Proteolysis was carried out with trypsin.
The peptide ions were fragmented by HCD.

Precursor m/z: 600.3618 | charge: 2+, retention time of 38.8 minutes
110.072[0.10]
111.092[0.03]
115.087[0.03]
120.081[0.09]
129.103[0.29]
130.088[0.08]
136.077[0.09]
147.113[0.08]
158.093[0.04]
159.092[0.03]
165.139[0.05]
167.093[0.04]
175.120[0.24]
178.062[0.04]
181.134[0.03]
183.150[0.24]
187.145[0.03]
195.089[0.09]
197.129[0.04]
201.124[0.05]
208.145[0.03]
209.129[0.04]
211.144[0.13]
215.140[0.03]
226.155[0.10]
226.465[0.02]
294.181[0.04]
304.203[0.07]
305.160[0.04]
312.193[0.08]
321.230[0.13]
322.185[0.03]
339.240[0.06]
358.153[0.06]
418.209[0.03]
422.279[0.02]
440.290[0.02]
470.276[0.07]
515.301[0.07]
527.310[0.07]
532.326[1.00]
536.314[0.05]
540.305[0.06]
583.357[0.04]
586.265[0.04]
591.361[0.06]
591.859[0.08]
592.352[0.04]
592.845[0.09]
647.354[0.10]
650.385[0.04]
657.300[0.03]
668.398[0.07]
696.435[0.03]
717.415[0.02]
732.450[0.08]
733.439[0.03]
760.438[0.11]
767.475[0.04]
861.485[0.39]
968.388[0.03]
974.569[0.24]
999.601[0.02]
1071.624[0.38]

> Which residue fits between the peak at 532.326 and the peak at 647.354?
Taking the difference yields 115.028, in agreement with aspartate (D), residue mass 115.027.

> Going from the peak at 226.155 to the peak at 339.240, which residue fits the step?
Observed difference: 113.085. Matching residue: leucine or isoleucine (L/I). Residue mass: 113.084.

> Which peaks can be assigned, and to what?
y1 +R	175.120
y2 +F	322.185
y4 +PI	532.326
y5 +D	647.354
y6 +I	760.438
y7 +T	861.485
y8 +L	974.569
y9 +P	1071.624
y9 2+	536.314
b2 +KP	226.155
b3 +L	339.240
b4 +T	440.290
b6 +ID	668.398
y1-NH3	158.093
y2-NH3	305.160
y4-NH3	515.301
y9-H2O 2+	527.310
b2-H2O	208.145
b2-NH3	209.129
b3-H2O	321.230
b4-H2O	422.279
b6-H2O	650.385
parent-H2O 2+	591.361
internal-PL-CO	183.150
internal-LT-CO	187.145
internal-LT-H2O	197.129
internal-PL	211.144
internal-LT	215.140
internal-PLT-H2O	294.181
internal-PLT	312.193
internal-PLTID	540.305
imm(F)	120.081
parent-H2O 2+ isotope	591.859

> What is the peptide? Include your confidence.
KPLTIDPIFR
Certainty: firm, 99%

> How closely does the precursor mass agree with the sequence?
Calculation gives m/z 600.3610, hence an error of +1.4 ppm.

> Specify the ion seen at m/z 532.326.
Ion: y4. m/z: 532.326. Corresponds to the last 4 residues (PIFR), charge 1+.

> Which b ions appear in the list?
b2, b3, b4 and b6.